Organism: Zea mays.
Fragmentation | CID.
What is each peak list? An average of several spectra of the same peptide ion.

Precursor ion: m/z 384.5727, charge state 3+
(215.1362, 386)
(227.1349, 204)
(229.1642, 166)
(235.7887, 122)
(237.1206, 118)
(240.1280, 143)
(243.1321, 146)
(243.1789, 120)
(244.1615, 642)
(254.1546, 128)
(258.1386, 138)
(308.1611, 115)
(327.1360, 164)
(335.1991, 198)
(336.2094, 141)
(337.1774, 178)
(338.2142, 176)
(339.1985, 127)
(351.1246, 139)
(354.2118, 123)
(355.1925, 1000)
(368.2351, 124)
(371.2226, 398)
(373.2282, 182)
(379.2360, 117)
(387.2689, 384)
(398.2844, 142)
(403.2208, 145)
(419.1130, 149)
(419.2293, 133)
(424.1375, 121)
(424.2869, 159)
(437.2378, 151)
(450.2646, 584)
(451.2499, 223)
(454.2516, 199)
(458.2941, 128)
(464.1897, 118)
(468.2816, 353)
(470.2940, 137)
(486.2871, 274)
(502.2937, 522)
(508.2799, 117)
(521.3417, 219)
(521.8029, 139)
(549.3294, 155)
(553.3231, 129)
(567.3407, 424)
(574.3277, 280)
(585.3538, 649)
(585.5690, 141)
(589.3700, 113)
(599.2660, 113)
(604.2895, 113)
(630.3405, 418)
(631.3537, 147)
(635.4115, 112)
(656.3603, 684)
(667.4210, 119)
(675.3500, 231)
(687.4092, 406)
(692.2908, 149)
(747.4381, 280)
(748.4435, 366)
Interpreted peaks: 244.1615 = y2, 486.2871 = y4, 585.3538 = y5, 258.1386 = b2, 371.2226 = b3, 468.2816 = b4, 567.3407 = b5, 227.1349 = y2-NH3, 355.1925 = y3-H2O, 240.1280 = b2-H2O, 450.2646 = b4-H2O, 451.2499 = b4-NH3, 549.3294 = b5-H2O
Likeliest peptide: EKIPVVLEPK (high)
Modified residues: none; Formula: C54H94N12O15; Bonds covered: 6 of 9; Stretches of unproven order: E1-K2, L7-E8, P9-K10